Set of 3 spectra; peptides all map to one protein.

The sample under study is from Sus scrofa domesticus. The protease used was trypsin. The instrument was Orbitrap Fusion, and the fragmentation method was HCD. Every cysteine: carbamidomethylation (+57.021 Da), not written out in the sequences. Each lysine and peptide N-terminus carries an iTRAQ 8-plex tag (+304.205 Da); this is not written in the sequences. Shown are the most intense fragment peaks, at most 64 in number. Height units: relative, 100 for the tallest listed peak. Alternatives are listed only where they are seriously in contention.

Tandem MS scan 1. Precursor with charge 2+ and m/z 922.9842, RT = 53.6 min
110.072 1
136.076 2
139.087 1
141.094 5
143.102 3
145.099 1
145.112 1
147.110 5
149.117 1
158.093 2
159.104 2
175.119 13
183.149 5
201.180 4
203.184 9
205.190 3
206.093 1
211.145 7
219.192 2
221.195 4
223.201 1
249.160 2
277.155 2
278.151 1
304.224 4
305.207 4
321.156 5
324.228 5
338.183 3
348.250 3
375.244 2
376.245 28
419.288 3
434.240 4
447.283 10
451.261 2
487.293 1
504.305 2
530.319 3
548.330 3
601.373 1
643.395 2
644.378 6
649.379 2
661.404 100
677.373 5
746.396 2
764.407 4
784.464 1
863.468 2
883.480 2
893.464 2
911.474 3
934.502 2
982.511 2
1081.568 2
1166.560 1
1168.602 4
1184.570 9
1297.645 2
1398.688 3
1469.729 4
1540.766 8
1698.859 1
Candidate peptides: {"AATESFASDPILYR": "99%"}
Fragment matches: y1 (175.119), y2 (338.183), y3 (451.261), y5 (661.404), y7 (863.468), y8 (934.502), y9 (1081.568), y10 (1168.602), y11 (1297.645), y12 (1398.688), y13 (1469.729), b1 (376.245), b2 (447.283), b3 (548.330), b4 (677.373), b5 (764.407), b6 (911.474), b7 (982.511), b9 (1184.570), y1-NH3 (158.093), y2-NH3 (321.156), y3-NH3 (434.240), y5-NH3 (644.378), b3-H2O (530.319), b5-H2O (746.396), b6-H2O (893.464), b9-H2O (1166.560), a1 (348.250), a2 (419.288), a4 (649.379), a6 (883.480), internal PI-CO (183.149), internal PI (211.145), internal LY-CO (249.160), internal LY (277.155), internal PIL (324.228), internal PILY (487.293), imm Y (136.076)

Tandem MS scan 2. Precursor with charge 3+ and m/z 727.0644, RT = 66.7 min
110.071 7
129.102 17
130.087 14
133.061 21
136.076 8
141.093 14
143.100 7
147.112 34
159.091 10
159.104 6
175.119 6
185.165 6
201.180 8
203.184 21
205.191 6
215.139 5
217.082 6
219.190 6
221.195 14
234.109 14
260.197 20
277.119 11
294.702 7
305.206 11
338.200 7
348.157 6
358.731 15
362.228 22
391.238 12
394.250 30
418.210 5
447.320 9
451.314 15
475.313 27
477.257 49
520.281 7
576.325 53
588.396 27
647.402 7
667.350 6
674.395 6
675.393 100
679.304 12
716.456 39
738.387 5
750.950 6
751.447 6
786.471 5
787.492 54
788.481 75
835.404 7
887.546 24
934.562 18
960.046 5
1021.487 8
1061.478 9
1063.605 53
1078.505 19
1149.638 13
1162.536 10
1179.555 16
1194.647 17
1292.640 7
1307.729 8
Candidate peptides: {"GDVVIVLTGWRPGSGFTN": "99%"}
Fragment matches: y1 (133.061), y2 (234.109), y7 (679.304), y8 (835.404), y8^2+ (418.210), y9 (1021.487), y10 (1078.505), y11 (1179.555), y12 (1292.640), b1 (362.228), b2 (477.257), b3 (576.325), b4 (675.393), b5 (788.481), b6 (887.546), b11^2+ (750.950), y2-NH3 (217.082), y10-NH3 (1061.478), y11-NH3 (1162.536), a4 (647.402), internal LT (215.139), imm W (159.091), b11^2+ isotope (751.447)

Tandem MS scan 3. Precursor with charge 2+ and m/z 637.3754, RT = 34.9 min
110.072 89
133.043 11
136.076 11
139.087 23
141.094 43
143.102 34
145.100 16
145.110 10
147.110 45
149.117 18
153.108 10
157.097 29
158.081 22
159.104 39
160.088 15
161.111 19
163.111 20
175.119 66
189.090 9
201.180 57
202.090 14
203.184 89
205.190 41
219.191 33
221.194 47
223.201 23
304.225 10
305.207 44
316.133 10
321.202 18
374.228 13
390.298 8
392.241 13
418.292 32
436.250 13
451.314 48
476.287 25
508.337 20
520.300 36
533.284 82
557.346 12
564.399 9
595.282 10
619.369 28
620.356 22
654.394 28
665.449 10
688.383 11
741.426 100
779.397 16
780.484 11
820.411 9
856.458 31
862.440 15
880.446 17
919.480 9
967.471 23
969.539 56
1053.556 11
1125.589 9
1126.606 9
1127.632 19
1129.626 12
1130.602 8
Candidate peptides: {"IDSPPITAR": "99%"}
Fragment matches: y1 (175.119), y5 (557.346), y6 (654.394), y7 (741.426), y8 (856.458), b3 (620.356), a1 (390.298)

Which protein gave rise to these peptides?
Pyruvate kinase (PKM, A0A0B8S031).

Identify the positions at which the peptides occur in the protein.
IDSPPITAR (35-43), AATESFASDPILYR (93-106), GDVVIVLTGWRPGSGFTN (506-523).

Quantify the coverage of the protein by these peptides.
In residues: 41 of 531, or 8%.